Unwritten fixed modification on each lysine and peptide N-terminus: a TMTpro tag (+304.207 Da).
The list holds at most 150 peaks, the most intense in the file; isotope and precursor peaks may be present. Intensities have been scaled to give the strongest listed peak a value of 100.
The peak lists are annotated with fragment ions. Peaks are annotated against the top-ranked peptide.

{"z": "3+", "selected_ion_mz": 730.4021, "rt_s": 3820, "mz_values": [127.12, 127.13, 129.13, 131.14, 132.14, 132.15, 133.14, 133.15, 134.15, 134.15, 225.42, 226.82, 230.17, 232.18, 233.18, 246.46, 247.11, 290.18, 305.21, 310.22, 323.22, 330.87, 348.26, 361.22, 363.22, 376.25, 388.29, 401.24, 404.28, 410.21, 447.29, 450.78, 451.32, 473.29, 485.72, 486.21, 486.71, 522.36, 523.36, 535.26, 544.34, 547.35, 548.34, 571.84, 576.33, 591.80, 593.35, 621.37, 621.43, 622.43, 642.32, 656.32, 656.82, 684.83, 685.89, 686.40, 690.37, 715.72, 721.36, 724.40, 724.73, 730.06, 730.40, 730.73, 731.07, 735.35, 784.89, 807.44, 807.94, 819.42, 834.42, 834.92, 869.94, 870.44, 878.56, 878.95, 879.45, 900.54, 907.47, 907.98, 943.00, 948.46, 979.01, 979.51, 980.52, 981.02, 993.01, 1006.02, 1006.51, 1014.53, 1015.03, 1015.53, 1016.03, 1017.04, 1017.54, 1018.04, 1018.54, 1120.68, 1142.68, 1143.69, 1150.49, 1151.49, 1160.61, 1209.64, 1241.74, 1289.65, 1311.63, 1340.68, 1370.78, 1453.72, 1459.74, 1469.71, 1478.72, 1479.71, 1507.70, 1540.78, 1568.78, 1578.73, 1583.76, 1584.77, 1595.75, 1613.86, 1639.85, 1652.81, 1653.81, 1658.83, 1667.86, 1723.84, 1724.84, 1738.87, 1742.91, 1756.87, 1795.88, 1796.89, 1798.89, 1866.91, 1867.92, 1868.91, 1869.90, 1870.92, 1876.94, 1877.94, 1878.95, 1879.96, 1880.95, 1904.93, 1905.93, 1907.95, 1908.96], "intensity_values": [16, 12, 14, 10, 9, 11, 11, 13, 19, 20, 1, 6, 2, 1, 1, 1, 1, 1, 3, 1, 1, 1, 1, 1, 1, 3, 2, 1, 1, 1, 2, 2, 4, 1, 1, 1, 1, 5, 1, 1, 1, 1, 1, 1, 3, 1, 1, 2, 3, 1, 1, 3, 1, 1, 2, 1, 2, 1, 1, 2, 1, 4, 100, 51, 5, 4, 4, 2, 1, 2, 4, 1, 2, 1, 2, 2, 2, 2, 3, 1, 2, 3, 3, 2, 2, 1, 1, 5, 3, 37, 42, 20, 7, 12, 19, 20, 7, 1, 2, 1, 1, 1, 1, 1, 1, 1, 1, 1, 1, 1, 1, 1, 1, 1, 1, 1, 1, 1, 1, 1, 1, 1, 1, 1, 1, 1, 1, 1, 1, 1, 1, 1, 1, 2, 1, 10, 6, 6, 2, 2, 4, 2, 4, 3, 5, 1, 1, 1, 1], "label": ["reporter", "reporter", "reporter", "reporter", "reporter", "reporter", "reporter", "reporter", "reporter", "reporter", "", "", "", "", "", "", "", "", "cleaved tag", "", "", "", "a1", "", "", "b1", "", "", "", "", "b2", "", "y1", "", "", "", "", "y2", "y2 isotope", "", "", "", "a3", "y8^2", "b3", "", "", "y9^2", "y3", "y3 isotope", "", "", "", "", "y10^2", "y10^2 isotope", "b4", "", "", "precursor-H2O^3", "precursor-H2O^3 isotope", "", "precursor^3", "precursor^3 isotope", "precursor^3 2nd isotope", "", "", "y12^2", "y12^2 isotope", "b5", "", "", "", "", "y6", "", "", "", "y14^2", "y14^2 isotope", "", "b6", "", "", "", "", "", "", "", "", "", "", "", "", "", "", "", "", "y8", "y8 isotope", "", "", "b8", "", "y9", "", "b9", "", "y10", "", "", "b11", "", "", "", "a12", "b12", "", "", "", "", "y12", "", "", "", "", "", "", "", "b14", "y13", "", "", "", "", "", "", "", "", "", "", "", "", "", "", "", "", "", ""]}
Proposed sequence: AAENEEVIEGTVVAK with a sodium ion in place of a proton (+21.982 Da) (unlocalised)
Certainty: very likely, 90%
Neutral mass: 2188.184 Da

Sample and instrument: Digested with trypsin. The spectra were recorded on Orbitrap Fusion Lumos.